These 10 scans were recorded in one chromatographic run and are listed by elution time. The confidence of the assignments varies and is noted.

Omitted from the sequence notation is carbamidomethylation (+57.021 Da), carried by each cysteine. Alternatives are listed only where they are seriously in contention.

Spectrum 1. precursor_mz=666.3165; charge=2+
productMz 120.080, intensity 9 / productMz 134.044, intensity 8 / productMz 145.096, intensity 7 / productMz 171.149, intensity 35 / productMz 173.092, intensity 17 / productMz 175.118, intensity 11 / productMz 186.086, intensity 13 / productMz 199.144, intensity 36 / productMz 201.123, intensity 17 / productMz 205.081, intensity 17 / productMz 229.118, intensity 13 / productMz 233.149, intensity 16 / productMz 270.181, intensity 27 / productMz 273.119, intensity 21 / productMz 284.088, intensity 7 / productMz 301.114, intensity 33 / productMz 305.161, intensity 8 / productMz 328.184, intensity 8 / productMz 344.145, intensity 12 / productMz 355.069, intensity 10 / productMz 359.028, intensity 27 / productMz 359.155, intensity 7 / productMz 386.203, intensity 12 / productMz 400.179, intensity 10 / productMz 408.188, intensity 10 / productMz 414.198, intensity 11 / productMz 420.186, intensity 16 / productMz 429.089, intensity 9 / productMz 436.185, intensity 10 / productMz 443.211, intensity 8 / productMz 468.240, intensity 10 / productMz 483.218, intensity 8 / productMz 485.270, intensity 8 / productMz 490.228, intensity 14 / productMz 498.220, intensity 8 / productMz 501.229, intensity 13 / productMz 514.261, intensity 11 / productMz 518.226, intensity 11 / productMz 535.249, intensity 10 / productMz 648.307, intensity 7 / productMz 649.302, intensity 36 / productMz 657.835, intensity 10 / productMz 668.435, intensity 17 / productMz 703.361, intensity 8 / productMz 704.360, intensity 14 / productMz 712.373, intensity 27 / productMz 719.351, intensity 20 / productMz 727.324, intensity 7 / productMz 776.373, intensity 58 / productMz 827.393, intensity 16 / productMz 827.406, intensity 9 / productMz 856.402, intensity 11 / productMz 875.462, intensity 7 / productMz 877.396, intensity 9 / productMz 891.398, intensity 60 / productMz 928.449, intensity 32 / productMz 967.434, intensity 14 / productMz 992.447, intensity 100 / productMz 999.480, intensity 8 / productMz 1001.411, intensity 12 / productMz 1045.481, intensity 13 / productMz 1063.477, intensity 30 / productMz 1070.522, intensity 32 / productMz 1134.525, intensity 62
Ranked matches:
- GQDIVVEDVATAD (favoured)
Peak assignments: {"301.114": "b3", "273.119": "a3", "205.081": "y2", "186.086": "b2", "386.203": "a4", "414.198": "b4", "856.402": "b8", "134.044": "y1", "284.088": "b3-NH3", "359.155": "y4-H2O"}

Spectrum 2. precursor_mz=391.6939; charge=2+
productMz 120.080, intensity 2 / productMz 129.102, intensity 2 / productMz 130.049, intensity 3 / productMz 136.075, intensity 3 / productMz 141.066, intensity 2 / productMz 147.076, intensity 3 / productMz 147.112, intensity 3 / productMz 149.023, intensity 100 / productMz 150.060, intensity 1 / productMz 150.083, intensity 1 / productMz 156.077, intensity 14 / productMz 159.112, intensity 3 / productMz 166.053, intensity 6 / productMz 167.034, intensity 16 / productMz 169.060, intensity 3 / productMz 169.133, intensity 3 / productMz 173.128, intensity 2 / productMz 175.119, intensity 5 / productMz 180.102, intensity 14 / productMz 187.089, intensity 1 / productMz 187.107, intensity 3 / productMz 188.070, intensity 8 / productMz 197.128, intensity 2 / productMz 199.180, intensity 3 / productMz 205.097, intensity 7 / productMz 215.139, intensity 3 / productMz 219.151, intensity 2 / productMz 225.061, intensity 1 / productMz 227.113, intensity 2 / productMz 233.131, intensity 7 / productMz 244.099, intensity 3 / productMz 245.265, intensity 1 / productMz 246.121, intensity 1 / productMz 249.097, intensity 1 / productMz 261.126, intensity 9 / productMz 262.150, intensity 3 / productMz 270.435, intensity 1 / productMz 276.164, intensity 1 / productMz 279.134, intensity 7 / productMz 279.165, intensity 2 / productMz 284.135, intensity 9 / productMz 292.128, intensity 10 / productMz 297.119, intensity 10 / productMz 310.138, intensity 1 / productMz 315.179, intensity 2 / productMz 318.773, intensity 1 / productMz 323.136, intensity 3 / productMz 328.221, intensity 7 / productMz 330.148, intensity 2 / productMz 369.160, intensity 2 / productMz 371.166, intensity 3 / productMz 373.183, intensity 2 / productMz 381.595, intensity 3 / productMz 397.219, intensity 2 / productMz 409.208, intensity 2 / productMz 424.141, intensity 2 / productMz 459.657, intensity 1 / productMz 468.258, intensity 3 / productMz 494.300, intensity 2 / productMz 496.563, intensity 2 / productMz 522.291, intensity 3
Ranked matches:
- EGQAIGAH (probable)
Matched intensity: 13% | Bonds covered: 5 of 7 | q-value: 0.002 | Species: Schaalia odontolytica
Peak assignments: {"156.077": "y1", "297.119": "b3-H2O", "284.135": "y3", "468.258": "y5", "169.060": "b2-H2O", "397.219": "y4", "227.113": "y2"}

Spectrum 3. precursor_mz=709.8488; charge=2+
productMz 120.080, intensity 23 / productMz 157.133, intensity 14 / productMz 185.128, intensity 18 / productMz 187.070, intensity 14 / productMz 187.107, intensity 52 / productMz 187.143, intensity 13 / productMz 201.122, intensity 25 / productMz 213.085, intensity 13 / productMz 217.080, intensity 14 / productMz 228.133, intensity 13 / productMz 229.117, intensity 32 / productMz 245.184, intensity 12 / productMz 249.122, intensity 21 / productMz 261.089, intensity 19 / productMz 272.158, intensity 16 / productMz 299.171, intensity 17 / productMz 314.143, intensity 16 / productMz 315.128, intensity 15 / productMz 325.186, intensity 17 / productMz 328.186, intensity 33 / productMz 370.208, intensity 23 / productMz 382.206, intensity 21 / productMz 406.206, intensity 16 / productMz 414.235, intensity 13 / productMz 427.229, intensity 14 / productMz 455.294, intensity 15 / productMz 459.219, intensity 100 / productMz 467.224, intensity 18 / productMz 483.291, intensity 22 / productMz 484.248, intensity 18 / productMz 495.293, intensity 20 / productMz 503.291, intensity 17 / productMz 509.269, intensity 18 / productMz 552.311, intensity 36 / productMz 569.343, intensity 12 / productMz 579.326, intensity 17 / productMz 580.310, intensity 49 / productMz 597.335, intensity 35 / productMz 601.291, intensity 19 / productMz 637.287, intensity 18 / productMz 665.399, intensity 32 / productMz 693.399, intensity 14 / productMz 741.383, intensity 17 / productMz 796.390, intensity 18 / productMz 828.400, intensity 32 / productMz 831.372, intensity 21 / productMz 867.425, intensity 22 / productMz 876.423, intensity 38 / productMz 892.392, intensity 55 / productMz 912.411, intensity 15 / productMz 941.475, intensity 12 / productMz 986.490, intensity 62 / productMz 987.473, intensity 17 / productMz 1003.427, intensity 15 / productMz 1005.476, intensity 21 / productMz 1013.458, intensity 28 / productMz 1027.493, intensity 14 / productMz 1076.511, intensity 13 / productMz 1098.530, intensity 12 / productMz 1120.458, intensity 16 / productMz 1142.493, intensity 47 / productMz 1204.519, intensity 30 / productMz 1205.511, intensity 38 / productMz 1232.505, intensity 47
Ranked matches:
- LTQAINDAAQAM(+15.99)R (outside chance)
Peak assignments: {"892.392": "y8", "828.400": "y8-CH4SO", "1005.476": "y9", "987.473": "y9-H2O", "325.186": "b3-H2O", "414.235": "b4", "1076.511": "y10", "187.143": "a2", "941.475": "y9-CH4SO"}

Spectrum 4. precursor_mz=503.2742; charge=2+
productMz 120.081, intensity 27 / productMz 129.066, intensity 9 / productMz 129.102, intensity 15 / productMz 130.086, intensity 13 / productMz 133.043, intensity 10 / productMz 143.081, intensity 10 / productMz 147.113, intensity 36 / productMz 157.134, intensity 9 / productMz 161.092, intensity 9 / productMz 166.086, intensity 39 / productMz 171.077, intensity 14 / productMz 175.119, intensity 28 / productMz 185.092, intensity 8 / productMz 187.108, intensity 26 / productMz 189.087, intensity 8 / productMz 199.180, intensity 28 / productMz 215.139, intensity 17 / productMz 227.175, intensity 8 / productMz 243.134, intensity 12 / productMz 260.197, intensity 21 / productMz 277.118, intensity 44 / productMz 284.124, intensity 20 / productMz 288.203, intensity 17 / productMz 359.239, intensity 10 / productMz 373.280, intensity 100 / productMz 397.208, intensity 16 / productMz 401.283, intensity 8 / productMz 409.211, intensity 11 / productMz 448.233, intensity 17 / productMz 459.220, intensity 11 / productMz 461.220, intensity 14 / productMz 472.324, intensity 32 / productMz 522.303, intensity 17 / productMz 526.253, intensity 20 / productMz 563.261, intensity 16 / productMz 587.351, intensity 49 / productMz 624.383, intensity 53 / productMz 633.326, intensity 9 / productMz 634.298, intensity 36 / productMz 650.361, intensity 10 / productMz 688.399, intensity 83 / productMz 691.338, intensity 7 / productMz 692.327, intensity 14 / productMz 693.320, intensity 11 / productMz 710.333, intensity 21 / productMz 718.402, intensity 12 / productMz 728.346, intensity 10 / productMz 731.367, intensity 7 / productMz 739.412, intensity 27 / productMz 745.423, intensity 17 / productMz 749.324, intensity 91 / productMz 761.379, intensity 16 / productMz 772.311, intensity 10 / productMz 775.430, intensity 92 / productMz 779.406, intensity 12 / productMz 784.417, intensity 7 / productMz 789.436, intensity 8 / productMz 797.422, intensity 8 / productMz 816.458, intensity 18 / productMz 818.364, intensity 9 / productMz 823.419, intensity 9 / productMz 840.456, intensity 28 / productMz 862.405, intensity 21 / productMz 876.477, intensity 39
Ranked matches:
- GATSTDAIIR as its M+1 isotope (secure)
Matched intensity: 25% | Bonds covered: 8 of 9 | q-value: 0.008
Peak assignments: {"775.430": "y7", "688.399": "y6", "587.351": "y5", "876.477": "y8", "472.324": "y4", "175.119": "y1", "288.203": "y2", "129.066": "b2", "401.283": "y3"}

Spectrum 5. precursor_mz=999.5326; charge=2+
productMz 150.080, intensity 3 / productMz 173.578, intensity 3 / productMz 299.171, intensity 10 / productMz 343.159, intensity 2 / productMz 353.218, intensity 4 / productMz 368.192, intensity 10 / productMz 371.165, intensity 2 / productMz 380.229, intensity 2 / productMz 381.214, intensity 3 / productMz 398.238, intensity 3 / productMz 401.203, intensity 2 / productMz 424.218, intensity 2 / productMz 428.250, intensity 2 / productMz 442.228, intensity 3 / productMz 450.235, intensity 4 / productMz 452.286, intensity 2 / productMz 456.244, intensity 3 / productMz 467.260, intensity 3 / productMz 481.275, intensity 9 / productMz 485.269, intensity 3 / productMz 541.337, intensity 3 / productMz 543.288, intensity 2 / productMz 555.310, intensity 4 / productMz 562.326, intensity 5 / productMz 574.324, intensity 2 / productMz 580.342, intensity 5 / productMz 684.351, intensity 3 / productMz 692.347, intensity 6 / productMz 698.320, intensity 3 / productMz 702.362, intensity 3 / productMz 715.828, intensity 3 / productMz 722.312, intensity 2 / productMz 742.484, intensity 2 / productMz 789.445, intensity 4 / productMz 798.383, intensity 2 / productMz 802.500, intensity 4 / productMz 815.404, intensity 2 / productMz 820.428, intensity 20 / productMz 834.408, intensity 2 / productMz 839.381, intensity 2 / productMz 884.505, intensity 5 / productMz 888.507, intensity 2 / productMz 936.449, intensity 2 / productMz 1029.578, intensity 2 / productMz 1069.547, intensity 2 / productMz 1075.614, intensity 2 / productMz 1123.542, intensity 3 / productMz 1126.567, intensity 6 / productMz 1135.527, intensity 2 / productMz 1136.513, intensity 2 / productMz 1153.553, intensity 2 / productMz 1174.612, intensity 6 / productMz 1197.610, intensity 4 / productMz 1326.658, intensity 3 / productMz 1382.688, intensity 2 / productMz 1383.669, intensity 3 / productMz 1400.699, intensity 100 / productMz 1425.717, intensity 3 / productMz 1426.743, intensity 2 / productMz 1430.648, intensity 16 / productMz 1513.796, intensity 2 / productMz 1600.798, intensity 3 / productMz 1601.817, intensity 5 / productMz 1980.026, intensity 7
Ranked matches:
- QGLVSIPEGGGDVNINTVTK (probable)
Matched intensity: 50% | Bonds covered: 8 of 19 | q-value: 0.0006 | Species: Schaalia odontolytica
Peak assignments: {"1400.699": "y14", "299.171": "b3", "1174.612": "y12", "692.347": "y14-NH3^2+", "580.342": "b6-H2O", "562.326": "y5", "789.445": "y7", "485.269": "b5", "1600.798": "y16", "1383.669": "y14-NH3", "442.228": "internal DVNI", "398.238": "b4", "467.260": "b5-H2O", "381.214": "b4-NH3", "1382.688": "y14-H2O", "1513.796": "y15", "888.507": "y8", "428.250": "internal INTV", "380.229": "b4-H2O"}

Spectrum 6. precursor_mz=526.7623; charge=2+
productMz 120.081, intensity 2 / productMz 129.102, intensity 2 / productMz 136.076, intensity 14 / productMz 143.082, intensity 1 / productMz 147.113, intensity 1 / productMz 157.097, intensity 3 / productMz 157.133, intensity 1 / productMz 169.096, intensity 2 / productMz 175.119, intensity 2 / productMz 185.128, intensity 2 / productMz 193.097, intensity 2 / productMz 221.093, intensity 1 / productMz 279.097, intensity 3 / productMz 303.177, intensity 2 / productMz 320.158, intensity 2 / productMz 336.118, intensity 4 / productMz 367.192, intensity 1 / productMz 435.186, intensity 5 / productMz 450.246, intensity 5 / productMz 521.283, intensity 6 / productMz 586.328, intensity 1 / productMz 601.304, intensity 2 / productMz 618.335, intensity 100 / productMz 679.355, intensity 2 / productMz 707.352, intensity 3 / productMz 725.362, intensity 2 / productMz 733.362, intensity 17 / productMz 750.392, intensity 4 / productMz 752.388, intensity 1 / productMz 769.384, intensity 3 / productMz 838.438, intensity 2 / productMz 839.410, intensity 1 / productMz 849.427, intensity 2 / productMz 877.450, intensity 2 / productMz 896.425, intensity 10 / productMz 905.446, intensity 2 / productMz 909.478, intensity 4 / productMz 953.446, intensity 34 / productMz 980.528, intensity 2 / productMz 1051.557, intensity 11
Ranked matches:
- VGYDPAFGAR (secure)
Matched intensity: 82% | Bonds covered: 8 of 9 | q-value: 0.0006 | Species: Schaalia odontolytica
Peak assignments: {"618.335": "y6", "953.446": "y9", "733.362": "y7", "136.076": "Y immonium", "896.425": "y8", "521.283": "y5", "435.186": "b4", "450.246": "y4", "336.118": "internal GYD", "279.097": "internal YD", "157.097": "b2", "303.177": "y3", "120.081": "F immonium", "601.304": "y6-NH3", "129.102": "a2", "320.158": "b3", "175.119": "y1", "169.096": "internal PA", "193.097": "internal GY-CO", "221.093": "internal GY"}

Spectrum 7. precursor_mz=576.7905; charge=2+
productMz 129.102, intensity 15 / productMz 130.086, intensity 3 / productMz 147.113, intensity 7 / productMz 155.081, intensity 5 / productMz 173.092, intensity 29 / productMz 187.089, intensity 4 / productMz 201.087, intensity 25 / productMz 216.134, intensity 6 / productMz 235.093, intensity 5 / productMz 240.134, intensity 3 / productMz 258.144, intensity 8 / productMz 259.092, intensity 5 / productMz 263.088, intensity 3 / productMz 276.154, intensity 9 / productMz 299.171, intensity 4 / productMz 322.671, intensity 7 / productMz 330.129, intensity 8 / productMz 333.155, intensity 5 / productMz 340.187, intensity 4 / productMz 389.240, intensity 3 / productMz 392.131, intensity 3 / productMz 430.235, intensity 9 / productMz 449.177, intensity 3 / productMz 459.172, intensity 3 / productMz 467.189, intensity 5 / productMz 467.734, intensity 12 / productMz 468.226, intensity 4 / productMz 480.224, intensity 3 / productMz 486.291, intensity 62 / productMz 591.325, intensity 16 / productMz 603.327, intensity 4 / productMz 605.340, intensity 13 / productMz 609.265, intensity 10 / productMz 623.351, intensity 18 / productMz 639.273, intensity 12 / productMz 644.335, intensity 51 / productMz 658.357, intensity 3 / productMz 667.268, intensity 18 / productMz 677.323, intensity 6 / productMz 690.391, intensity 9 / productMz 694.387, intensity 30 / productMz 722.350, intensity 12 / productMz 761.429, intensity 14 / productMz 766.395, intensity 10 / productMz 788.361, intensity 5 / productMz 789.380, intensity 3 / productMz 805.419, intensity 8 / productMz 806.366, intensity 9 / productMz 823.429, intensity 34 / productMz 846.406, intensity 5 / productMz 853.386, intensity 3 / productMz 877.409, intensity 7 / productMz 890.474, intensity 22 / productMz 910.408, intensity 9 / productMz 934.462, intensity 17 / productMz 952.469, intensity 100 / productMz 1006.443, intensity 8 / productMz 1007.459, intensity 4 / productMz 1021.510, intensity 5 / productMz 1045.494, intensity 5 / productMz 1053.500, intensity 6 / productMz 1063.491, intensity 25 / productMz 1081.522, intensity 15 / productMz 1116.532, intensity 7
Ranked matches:
- VTGEYSMLPR (probable)
Matched intensity: 4% | Bonds covered: 4 of 9 | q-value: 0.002 | Species: Schaalia odontolytica
Peak assignments: {"766.395": "y6", "258.144": "b3", "1053.500": "y9", "603.327": "y5", "240.134": "b3-H2O"}

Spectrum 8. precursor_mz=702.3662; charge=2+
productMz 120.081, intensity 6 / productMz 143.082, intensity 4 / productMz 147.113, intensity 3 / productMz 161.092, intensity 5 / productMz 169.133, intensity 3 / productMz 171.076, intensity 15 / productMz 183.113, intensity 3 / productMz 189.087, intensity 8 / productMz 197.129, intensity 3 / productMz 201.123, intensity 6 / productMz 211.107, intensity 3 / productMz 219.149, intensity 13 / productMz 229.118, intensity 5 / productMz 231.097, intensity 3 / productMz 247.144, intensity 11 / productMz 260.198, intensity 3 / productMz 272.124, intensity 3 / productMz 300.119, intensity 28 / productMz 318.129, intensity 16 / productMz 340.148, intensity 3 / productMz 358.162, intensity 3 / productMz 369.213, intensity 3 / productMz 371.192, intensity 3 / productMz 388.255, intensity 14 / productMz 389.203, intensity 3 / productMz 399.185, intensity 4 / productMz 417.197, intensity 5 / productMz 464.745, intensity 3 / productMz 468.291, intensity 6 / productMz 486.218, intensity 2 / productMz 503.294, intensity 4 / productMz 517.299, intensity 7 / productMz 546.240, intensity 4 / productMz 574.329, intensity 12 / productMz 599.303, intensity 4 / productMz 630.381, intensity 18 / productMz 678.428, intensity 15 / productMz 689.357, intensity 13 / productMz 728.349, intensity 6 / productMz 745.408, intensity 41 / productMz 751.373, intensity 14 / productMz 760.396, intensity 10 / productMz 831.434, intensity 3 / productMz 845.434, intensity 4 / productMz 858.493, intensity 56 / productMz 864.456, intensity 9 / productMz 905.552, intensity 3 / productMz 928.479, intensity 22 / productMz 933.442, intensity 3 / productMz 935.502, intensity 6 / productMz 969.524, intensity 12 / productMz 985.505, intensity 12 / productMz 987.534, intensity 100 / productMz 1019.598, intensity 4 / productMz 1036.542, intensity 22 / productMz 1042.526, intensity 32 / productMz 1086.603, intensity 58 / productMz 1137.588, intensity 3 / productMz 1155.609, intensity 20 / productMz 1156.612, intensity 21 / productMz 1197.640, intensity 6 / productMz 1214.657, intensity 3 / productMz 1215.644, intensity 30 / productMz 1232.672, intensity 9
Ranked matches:
- STEVELDLEGALK (secure)
Matched intensity: 60% | Bonds covered: 10 of 12 | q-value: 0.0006
Peak assignments: {"987.534": "y9", "1086.603": "y10", "858.493": "y8", "745.408": "y7", "1215.644": "y11", "300.119": "b3-H2O", "630.381": "y6", "318.129": "b3", "171.076": "b2-H2O", "388.255": "y4", "969.524": "y9-H2O", "189.087": "b2", "517.299": "y5", "201.123": "internal EV-CO", "1197.640": "y11-H2O", "229.118": "internal EV", "161.092": "a2", "417.197": "b4", "399.185": "b4-H2O", "546.240": "b5", "340.148": "internal EVE-H2O", "231.097": "internal TE", "389.203": "a4", "260.198": "y2", "358.162": "internal EVE", "211.107": "internal EV-H2O", "371.192": "internal LEGA", "147.113": "y1"}

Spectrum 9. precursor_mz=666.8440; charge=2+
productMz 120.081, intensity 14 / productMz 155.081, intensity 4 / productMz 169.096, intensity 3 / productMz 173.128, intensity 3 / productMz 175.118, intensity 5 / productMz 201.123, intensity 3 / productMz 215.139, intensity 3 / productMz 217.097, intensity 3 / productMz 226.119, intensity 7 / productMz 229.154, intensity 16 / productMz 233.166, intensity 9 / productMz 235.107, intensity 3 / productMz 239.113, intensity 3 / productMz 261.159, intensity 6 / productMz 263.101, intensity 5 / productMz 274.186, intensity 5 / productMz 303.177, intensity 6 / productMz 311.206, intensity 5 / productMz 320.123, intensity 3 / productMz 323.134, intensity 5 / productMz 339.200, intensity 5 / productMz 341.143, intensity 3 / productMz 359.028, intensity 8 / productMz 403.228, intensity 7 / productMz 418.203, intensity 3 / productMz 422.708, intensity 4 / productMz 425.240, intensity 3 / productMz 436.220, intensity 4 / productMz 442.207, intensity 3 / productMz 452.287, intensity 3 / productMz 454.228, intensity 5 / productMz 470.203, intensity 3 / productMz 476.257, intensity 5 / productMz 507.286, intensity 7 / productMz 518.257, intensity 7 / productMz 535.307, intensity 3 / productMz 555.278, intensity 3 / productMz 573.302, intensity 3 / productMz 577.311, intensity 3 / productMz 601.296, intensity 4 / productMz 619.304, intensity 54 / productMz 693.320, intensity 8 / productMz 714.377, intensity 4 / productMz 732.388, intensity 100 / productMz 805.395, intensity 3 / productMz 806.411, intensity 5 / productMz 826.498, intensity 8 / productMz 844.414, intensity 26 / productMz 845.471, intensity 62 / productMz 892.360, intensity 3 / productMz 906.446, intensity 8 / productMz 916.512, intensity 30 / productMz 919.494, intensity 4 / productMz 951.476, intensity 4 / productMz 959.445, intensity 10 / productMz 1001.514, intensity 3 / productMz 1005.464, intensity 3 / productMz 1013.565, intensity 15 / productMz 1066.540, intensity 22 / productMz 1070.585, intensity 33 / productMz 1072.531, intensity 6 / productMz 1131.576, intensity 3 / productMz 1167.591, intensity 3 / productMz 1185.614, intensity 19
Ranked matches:
- FDGPALITDEVR (secure)
Matched intensity: 65% | Bonds covered: 11 of 11 | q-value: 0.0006 | Species: Schaalia odontolytica
Peak assignments: {"732.388": "y6", "845.471": "y7", "619.304": "y5", "1070.585": "y10", "916.512": "y8", "1185.614": "y11", "1013.565": "y9", "120.081": "F immonium", "226.119": "internal GPA", "403.228": "y3", "507.286": "y9^2+", "518.257": "y4", "263.101": "b2", "274.186": "y2", "339.200": "internal GPAL", "175.118": "y1", "601.296": "b6", "155.081": "internal GP", "714.377": "b7", "235.107": "a2", "169.096": "internal PA", "573.302": "a6", "470.203": "b5-H2O", "341.143": "internal DGPA", "215.139": "internal IT", "1167.591": "y11-H2O", "320.123": "b3"}

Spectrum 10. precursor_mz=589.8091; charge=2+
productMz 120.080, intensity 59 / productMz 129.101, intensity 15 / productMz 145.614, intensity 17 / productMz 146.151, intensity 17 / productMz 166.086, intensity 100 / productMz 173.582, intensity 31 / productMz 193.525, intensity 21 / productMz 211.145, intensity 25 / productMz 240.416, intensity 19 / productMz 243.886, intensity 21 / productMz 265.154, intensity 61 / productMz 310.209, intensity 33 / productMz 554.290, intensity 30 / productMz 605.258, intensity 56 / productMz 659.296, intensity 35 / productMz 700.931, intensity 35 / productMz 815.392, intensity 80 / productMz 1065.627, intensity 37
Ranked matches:
- LDDNFPLVVF (probable)
Matched intensity: 55% | Bonds covered: 4 of 9 | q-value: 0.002
Peak assignments: {"166.086": "y1", "815.392": "b7", "265.154": "y2", "120.080": "F immonium", "605.258": "b5", "211.145": "internal PL"}

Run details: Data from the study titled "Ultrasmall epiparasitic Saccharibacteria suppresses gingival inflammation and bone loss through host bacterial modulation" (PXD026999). Sampled organism(s): Schaalia odontolytica. The peptides come from proteins digested with trypsin. Measured on Orbitrap Fusion.